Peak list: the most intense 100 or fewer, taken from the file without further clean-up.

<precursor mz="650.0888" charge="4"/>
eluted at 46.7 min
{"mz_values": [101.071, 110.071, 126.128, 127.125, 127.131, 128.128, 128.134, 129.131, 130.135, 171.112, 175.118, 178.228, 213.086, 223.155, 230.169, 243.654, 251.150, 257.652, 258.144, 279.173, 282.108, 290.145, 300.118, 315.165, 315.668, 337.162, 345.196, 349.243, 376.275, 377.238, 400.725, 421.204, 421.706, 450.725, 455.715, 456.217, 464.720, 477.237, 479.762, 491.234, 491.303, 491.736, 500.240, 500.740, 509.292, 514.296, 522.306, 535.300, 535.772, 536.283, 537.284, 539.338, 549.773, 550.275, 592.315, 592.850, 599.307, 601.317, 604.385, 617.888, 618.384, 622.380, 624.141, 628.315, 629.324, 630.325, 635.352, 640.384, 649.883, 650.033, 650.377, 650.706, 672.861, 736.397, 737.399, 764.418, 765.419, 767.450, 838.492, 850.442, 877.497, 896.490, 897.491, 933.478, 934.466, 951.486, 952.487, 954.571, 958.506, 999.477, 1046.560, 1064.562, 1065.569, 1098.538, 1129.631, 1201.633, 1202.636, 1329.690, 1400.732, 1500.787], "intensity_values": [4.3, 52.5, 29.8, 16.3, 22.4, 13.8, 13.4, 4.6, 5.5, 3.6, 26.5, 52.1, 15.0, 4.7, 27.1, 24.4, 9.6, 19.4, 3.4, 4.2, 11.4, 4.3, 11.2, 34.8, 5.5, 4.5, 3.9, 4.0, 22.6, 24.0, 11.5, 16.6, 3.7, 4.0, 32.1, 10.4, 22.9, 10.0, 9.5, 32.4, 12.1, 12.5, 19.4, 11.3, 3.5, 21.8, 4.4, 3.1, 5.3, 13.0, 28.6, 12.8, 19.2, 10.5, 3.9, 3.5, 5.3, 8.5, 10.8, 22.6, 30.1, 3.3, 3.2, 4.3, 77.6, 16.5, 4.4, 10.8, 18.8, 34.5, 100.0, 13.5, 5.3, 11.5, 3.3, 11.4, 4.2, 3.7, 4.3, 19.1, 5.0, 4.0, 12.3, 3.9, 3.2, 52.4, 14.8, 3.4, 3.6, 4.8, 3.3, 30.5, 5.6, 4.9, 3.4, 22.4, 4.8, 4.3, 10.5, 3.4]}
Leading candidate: (+229.16)-FHDPDSAVVAQHLTNTVFVDR
Reliability: near certain, 99%
Not ruled out: -
Modified residues: a TMT 6/10/11-plex tag on the N-terminus; Precursor mass error: +0.9 ppm; Share of listed intensity explained: 63%; Bonds covered: 18 of 20; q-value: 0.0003; Protein: Serine and arginine rich splicing factor 11 (Srsf11, A0ABK0LAC0); Observed mass: 2596.326 Da; Order not shown by the fragments: P4-D5, F18-V19
Identified fragments: {"101.071": "imm. Q", "110.071": "imm. H", "126.128": "reporter", "127.125": "reporter", "127.131": "reporter", "128.128": "reporter", "128.134": "reporter", "129.131": "reporter", "130.135": "reporter", "171.112": "int AV", "175.118": "y1", "213.086": "int DP", "223.155": "int HL-28", "230.169": "cleaved tag", "251.150": "int HL", "257.652": "b2^2", "258.144": "int SAV", "282.108": "int PDS-18", "290.145": "y2", "300.118": "int PDS", "315.165": "b3^2", "315.668": "b3^2 isotope", "337.162": "int AQH", "349.243": "a1", "377.238": "b1", "421.204": "b5^2", "421.706": "b5^2 isotope", "455.715": "b6-18^2", "456.217": "b6-18^2 isotope", "464.720": "b6^2", "491.234": "b7-18^2", "491.736": "b7-18^2 isotope", "500.240": "b7^2", "500.740": "b7^2 isotope", "514.296": "b2", "536.283": "y4", "549.773": "b8^2", "550.275": "b8^2 isotope", "592.315": "y10-18^2", "599.307": "b9^2", "601.317": "y10^2", "629.324": "b3", "630.325": "b3 isotope", "635.352": "y5", "736.397": "y6", "737.399": "y6 isotope", "850.442": "y7", "933.478": "y8-18", "934.466": "y8-17", "951.486": "y8", "952.487": "y8 isotope", "999.477": "b7", "1046.560": "y9-18", "1064.562": "y9", "1065.569": "y9 isotope", "1098.538": "b8", "1201.633": "y10", "1202.636": "y10 isotope", "1329.690": "y11", "1400.732": "y12"}

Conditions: The sample analysed here came from Rattus norvegicus. Proteins were proteolysed with trypsin. Tandem mass spectra were obtained on Q Exactive by means of HCD fragmentation.